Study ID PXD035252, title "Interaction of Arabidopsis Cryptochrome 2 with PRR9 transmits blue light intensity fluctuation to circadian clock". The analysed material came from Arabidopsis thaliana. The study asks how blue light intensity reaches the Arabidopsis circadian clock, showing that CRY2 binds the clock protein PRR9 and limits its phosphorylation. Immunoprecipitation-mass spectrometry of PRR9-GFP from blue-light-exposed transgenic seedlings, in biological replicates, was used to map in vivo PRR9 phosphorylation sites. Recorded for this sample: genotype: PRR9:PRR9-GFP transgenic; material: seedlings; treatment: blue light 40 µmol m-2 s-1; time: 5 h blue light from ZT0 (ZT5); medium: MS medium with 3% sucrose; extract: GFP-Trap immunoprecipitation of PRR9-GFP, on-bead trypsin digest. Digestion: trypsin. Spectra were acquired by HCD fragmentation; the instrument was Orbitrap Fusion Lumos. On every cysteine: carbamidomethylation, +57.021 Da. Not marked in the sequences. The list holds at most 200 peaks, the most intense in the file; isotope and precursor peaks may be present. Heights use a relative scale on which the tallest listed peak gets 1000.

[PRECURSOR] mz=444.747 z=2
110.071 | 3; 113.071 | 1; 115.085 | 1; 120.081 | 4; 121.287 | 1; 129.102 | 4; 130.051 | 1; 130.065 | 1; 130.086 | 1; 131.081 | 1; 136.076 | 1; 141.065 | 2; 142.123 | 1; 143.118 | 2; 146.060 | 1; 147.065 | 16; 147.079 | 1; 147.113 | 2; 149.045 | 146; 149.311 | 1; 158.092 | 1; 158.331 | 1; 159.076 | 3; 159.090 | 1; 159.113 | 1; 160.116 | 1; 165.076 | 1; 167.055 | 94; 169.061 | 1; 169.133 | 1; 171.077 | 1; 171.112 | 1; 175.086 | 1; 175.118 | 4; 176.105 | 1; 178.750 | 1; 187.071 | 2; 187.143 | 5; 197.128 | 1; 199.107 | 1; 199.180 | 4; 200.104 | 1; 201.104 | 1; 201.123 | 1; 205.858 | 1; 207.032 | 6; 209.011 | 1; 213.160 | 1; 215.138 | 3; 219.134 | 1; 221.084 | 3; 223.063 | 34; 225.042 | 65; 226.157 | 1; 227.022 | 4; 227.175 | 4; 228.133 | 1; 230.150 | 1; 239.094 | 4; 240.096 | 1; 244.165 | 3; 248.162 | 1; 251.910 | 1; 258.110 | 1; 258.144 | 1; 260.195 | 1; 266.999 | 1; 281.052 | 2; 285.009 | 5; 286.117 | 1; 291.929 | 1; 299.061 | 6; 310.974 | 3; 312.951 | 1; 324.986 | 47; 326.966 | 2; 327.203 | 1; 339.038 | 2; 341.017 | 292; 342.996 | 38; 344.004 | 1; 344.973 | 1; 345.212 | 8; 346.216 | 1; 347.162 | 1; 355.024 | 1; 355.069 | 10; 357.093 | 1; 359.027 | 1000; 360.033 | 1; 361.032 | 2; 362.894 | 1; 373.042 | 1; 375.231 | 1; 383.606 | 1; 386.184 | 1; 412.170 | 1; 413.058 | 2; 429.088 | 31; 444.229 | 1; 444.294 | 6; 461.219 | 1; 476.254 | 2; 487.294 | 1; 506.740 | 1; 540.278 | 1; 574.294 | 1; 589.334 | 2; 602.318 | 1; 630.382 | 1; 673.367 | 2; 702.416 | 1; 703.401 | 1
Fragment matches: 129.102 -> y1-H2O, 130.086 -> y1-NH3, 147.113 -> y1, 159.076 -> a2, 169.061 -> b2-H2O, 187.071 -> b2, 230.150 -> y2-H2O, 248.162 -> y2, 327.203 -> y3-H2O, 345.212 -> y3, 346.216 -> y3 isotope, 476.254 -> y4, 589.334 -> y5, 702.416 -> y6
Leading candidate: GEIIMPTK
Match confidence: 0.60
Precursor neutral mass: 887.479 Da